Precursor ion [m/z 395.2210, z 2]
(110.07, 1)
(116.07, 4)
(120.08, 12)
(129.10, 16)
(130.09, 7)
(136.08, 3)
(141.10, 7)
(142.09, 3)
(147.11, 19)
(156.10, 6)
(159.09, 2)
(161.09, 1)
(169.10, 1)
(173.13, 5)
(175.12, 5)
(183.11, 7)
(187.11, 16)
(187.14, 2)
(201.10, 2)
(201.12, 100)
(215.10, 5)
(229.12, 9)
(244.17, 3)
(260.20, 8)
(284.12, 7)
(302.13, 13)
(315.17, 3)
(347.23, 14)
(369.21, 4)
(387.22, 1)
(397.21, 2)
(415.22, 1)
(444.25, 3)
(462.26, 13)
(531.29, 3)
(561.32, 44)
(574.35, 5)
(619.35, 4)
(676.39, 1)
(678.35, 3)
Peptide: DIVDSIK (confidence 0.50); or DLVDSLK (confidence 0.50)
These differ only by I and L, which have the same mass.
Precursor neutral mass: 788.427 Da
Peak annotations, taking the likeliest candidate: 201.12: a2 | 561.32: y5 | 147.11: y1 | 187.11: VD-CO internal | 129.10: y1-H2O | 347.23: y3 | 462.26: y4 | 302.13: VDS internal | 229.12: b2 | 260.20: y2 | 284.12: VDS-H2O internal | 130.09: y1-NH3 | 215.10: VD internal | 444.25: y4-H2O | 415.22: IVDS internal

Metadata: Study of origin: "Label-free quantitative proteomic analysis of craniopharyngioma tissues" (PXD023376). Sample from Homo sapiens. Frozen tumor tissue digested with trypsin; label-free nanoLC-MS/MS on Ultimate 3000 RSLC with EASY-Spray C18 50 cm column coupled to Q Exactive Plus, data-dependent top-15 HCD acquisition. The sample: material: tumor tissue; clinical group: adamantinomatous craniopharyngioma. Proteolysis: trypsin. The measurements used Q Exactive Plus as the mass spectrometer and HCD for fragmentation.